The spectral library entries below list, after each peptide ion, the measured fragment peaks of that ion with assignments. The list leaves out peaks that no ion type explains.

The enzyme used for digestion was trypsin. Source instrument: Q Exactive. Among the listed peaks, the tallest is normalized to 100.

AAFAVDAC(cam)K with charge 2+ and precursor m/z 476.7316
BEGIN PEAKS
115.087: 16 a2
120.081: 100 Imm-F
129.102: 22 y1-H2O
130.087: 18 y1-NH3
133.043: 7 Imm-C(cam)
143.081: 10 b2
143.118: 1 AV-CO internal
147.113: 12 y1
171.113: 7 AV internal
191.118: 14 AF-CO internal
219.113: 9 AF internal
232.074: 2 AC(cam) internal
286.141: 14 AVD internal
289.134: 2 y2-H2O
290.118: 4 y2-NH3
290.150: 6 b3
307.143: 20 y2
378.181: 14 y3
493.206: 16 y4
592.278: 21 y5
663.311: 14 y6
END PEAKS
Estimated probability: 99%

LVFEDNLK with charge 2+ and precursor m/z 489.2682
BEGIN PEAKS
120.080: 57 Imm-F
129.102: 15 y1-H2O
130.086: 6 y1-NH3
147.113: 16 y1
185.164: 100 a2
200.139: 6 NL-CO internal
202.082: 4 DN-CO internal
213.159: 16 b2
219.148: 5 VF-CO internal
227.066: 3 ED-H2O internal
228.133: 2 NL internal
230.077: 12 DN internal
242.185: 1 y2-H2O
245.077: 2 ED internal
247.143: 3 VF internal
249.122: 18 FE-CO internal
260.196: 9 y2
277.117: 19 FE internal
341.108: 7 EDN-H2O internal
343.160: 4 DNL internal
357.213: 7 y3-NH3
359.118: 10 EDN internal
374.239: 14 y3
392.144: 13 FED internal
472.238: 4 y4-NH3
506.187: 15 FEDN internal
600.295: 4 y5-H2O
618.308: 16 y5
747.371: 1 y6-H2O
748.345: 4 y6-NH3
765.374: 56 y6
864.442: 6 y7
END PEAKS
Estimated probability: 99%